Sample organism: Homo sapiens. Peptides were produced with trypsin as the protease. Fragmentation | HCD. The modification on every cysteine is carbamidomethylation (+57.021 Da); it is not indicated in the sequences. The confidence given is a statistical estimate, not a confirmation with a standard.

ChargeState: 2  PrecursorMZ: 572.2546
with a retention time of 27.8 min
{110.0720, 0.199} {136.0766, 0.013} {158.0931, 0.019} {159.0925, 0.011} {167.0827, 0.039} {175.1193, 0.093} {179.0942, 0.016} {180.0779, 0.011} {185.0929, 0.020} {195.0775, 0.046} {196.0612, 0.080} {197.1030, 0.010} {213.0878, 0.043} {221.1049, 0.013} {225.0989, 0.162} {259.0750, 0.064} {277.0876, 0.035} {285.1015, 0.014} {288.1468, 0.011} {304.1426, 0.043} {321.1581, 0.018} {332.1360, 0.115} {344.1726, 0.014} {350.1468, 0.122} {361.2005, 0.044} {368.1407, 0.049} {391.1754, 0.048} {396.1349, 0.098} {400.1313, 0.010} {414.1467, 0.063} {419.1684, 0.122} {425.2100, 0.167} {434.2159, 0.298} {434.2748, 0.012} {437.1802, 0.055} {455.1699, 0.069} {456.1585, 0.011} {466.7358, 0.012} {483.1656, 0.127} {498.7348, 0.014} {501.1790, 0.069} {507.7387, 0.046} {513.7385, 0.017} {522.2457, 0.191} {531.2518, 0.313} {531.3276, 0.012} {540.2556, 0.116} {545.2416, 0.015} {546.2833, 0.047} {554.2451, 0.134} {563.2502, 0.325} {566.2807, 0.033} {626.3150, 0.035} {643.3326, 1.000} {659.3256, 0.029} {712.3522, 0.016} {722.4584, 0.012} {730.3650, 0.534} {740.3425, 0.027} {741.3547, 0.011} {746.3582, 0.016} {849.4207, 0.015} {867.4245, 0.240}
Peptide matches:
- EM[+15.9949]HSPGQWR	0.99
Mods: oxidation on M2
Elemental formula: C48H70N16O15S
Precursor mass error: +1.7 ppm
Bonds covered: 7 of 8
Protein: Decapping and exoribonuclease protein (DXO, O77932)
Position in protein: 259-267
Precursor neutral mass: 1142.495 Da
Stretches of unproven order: G6-Q7
Matched peaks: y5 = 643.3326, y6 = 730.3650, prec-H2O²⁺ = 563.2502, y7²⁺ = 434.2159, y7 = 867.4245, immonium H = 110.0720, y7-H2O²⁺ = 425.2100, int. HS = 225.0989, b4-H2O = 483.1656, b3-CH4SO = 350.1468, prec-CH4SO²⁺ = 540.2556, b3-H2O = 396.1349, y1 = 175.1193, b4 = 501.1790, b2-H2O = 259.0750, b3 = 414.1467, b4-CH4SO = 437.1802, y4 = 546.2833, y8²⁺ = 507.7387, y2 = 361.2005, b2-CH4SO = 213.0878, int. SP-H2O = 167.0827, y5-NH3 = 626.3150, b2 = 277.0876, int. SP = 185.0929, y1-NH3 = 158.0931, y6-H2O = 712.3522, y7-H2O = 849.4207, int. M[+15.9949]H = 285.1015, y2-NH3 = 344.1726, y8-H2O²⁺ = 498.7348, immonium W = 159.0925, int. HS-CO = 197.1030